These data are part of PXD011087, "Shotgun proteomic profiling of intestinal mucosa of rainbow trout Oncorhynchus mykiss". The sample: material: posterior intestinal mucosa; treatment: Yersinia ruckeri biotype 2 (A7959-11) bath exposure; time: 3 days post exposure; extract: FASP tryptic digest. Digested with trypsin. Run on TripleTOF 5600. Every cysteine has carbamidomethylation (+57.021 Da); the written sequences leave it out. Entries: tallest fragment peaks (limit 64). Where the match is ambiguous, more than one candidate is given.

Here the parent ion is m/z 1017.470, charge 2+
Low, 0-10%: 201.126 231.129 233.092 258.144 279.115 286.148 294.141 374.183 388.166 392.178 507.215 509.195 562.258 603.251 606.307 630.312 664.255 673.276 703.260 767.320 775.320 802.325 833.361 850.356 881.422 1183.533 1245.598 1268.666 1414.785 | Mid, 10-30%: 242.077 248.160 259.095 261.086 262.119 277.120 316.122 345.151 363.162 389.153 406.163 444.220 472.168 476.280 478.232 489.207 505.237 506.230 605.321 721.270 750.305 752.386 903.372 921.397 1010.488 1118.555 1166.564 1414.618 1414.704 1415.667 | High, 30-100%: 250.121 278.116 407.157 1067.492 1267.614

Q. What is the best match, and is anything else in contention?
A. NYEVNFTVGEEFEEVTK, near certain, 99%

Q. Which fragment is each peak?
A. 248.160: y2+, 476.280: y4+, 605.321: y5+, 752.386: y6+, 881.422: y7+, 1010.488: y8+, 1067.492: y9+, 1166.564: y10+, 1267.614: y11+, 1414.704: y12+, 278.116: b2+, 407.157: b3+, 506.230: b4+, 261.086: b2-NH3+, 389.153: b3-H2O+, 489.207: b4-NH3+, 603.251: b5-NH3+, 750.305: b6-NH3+, 250.121: a2+, 478.232: a4+, 201.126: internal TV, 258.144: internal TVG, 259.095: internal EE, 262.119: internal NF, 277.120: internal EF, 406.163: internal EEF

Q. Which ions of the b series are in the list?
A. b2, b3 and b4.

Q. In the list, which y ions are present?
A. y2, y4, y5, y6, y7, y8, y9, y10, y11 and y12.